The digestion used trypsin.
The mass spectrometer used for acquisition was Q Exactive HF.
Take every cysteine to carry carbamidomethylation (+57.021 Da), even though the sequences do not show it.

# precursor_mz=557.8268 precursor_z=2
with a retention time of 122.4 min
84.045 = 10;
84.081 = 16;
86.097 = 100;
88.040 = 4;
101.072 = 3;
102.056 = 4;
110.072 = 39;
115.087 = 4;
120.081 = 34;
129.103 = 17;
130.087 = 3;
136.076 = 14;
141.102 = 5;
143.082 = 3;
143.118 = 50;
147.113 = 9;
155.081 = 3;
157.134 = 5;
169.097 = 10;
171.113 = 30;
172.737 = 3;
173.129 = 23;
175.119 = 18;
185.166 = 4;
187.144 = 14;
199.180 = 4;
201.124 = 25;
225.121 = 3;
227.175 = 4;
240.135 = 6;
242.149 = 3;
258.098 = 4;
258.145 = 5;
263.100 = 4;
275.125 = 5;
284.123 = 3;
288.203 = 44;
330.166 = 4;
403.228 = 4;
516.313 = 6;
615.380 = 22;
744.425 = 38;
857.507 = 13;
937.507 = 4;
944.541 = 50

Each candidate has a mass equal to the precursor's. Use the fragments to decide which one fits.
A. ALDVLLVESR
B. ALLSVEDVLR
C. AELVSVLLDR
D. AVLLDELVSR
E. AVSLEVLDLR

Candidate E: AVSLEVLDLR.

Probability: 0.99
Assigned peaks:
mz,ion
86.097,imm L/I
944.541,y8
143.118,a2
288.203,y2
744.425,y6
171.113,b2
201.124,internal-SL
173.129,internal-SL-CO
615.380,y5
175.119,y1
857.507,y7
84.045,imm E-H2O
240.135,b3-H2O
516.313,y4
258.145,b3
330.166,internal-SLE
403.228,y3
88.040,imm D
102.056,imm E